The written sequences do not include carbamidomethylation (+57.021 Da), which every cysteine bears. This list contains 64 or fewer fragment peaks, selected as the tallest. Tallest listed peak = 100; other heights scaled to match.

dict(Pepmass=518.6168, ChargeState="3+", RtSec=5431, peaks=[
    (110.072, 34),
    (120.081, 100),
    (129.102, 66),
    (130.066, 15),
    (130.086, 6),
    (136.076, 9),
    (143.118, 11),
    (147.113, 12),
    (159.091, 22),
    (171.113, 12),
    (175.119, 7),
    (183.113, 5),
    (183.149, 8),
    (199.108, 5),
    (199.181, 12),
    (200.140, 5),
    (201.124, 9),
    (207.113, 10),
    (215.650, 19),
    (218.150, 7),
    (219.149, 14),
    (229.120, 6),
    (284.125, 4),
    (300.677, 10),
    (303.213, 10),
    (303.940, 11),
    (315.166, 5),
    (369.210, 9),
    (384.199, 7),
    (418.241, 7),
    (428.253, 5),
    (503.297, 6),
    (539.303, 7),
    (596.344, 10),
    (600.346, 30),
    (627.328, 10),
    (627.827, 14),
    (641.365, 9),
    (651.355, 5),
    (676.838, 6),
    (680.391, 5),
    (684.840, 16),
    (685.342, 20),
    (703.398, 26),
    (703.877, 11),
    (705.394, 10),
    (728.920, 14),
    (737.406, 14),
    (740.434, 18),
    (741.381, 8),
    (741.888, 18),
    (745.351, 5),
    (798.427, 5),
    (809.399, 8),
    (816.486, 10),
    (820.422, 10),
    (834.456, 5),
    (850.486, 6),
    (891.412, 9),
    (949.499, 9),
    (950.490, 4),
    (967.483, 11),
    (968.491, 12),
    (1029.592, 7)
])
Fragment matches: [(147.113, "y1"), (218.150, "y2"), (949.499, "y8"), (539.303, "y9++"), (703.877, "y12++"), (129.102, "y1-H2O"), (130.086, "y1-NH3"), (200.140, "y2-H2O"), (201.124, "y2-NH3"), (651.355, "y11-H2O++"), (207.113, "a2"), (120.081, "immonium F")]
Possible identities:
1. FSELKDFEQLVAK	probable
PTMs: none
Elemental formula: C72H112N16O22
Monoisotopic mass: 1552.8137 Da
Matched intensity: 30%
Measured neutral mass: 1552.829 Da
Stretches of unproven order: S2-L4, D6-V11
Another precursor seems to contribute: TPLSALGLKPHNPADILLHPTGVAR/5 at m/z 518.50, with y1 175.119, b2 199.108, y5 503.297, y6 600.346, y7 737.406, y8 850.486

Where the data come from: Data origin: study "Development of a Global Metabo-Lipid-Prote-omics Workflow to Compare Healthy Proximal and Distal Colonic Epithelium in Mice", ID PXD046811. Derived from Mus musculus. Conditions of this sample: genotype: wild type; health: healthy. Protein cleavage by trypsin. Tandem mass spectra were obtained on Q Exactive HF-X by means of HCD fragmentation.